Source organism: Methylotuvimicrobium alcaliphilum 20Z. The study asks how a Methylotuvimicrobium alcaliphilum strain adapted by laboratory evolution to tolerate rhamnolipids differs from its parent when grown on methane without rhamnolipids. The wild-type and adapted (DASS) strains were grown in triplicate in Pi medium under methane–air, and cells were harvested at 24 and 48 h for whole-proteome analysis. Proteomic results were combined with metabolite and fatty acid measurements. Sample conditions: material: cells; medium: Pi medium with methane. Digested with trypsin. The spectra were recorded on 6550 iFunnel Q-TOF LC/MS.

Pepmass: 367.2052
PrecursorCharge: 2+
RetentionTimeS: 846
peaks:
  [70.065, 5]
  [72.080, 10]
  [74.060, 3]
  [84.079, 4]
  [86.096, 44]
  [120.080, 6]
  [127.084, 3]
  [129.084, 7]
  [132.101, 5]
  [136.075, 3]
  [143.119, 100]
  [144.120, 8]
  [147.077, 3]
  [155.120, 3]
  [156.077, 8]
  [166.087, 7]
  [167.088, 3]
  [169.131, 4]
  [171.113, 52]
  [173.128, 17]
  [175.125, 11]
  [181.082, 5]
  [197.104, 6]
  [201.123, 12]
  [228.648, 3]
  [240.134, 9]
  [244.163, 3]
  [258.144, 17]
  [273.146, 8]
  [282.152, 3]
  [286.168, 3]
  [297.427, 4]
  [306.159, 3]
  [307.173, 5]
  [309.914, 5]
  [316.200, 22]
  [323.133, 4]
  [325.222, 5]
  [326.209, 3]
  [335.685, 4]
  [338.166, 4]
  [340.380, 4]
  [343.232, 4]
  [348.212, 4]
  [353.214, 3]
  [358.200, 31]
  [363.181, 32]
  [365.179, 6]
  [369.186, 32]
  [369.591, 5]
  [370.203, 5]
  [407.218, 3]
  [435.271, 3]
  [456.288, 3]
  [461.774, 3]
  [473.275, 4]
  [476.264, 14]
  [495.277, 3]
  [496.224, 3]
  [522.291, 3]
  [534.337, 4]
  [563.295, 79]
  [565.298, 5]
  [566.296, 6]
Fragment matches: a2 = 143.119 | y5 = 563.295 | b2 = 171.113 | imm(L/I) = 86.096 | y3 = 363.181 | prec-H2O++ = 358.200 | b3 = 258.144 | LS-CO internal = 173.128 | y4 = 476.264 | LS internal = 201.123 | b3-H2O = 240.134 | y5-H2O++ = 273.146 | b4-H2O = 353.214 | y2 = 306.159 | y5++ = 282.152
Sequence: GLSLGMR - 0.85
Mods: none | Elemental formula: C30H56N10O9S | Theoretical neutral mass: 732.3952 Da | Measured neutral mass: 732.396 Da | Stretches of unproven order: G1-L2, M6-R7